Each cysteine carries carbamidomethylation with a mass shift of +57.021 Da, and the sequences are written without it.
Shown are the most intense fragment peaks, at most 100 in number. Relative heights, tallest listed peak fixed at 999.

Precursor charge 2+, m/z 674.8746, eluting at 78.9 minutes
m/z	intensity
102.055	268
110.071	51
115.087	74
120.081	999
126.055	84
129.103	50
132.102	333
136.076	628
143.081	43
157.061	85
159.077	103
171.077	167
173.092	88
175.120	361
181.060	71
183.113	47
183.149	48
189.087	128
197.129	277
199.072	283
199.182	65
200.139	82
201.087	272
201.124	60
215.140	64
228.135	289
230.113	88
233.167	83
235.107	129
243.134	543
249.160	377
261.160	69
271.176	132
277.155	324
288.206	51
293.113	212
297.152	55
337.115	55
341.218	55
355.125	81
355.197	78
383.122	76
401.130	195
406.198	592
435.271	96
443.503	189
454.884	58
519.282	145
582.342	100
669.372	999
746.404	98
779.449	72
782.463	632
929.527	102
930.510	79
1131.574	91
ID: IYEILNISAAEI
Match confidence: very likely, 90%
Other contenders: none in contention
Modifications: none | Monoisotopic mass: 1347.7286 Da | Intensity explained: 32% | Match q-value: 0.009 | Measured neutral mass: 1347.735 Da | Order taken from the database: I1-Y2, L5-N6, I7-E11
What each peak is: 102.055 = imm. E, 132.102 = y(1), 136.076 = imm. Y, 230.113 = internal SAA, 243.134 = y(2)-H2O, 249.160 = a(2), 277.155 = b(2), 341.218 = internal ILN, 406.198 = b(3), 519.282 = b(4), 746.404 = b(6)
Probable co-eluting peptide: ESSDFISFFLR [z=2] - 175.120 = y(1), 288.206 = y(2), 435.271 = y(3), 582.342 = y(4), 669.372 = y(5), 782.463 = y(6), 929.527 = y(7)

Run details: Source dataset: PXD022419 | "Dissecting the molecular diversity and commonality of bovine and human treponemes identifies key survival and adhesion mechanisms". Recorded for this sample: material: cell pellet. For digestion, trypsin was used. MS used: Q Exactive.